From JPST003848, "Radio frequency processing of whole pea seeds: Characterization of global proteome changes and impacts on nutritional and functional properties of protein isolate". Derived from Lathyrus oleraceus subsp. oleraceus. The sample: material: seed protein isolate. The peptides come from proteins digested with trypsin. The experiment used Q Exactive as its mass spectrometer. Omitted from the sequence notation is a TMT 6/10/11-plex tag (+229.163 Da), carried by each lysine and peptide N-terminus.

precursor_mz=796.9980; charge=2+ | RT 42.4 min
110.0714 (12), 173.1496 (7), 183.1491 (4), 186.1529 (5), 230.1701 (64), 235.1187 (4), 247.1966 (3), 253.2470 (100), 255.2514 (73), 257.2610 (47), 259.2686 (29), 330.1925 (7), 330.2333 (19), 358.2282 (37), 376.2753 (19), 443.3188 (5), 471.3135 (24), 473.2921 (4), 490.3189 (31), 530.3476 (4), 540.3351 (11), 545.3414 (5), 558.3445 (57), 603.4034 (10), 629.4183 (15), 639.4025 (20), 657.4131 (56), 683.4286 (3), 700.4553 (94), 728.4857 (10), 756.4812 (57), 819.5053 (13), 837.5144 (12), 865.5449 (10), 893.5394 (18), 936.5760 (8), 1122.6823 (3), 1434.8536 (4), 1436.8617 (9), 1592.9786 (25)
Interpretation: QLSVVHPINK (very strong)
Chemical formula: C67[13C]8H127N17[15N]2O18
Precursor error: -0.1 ppm
Matched intensity: 67%
Bonds covered: 9 of 9
Neutral mass: 1591.981 Da
Peak identities:
110.0714 H immonium
230.1701 whole tag
235.1187 HP internal
330.2333 a1
358.2282 b1
376.2753 y1
443.3188 a2
471.3135 b2
473.2921 y2-NH3
490.3189 y2
530.3476 a3
540.3351 b3-H2O
558.3445 b3
603.4034 y3
629.4183 a4
639.4025 b4-H2O
657.4131 b4
683.4286 y4-NH3
700.4553 y4
728.4857 a5
756.4812 b5
837.5144 y5
865.5449 a6
893.5394 b6
936.5760 y6
1122.6823 y8
1592.9786 p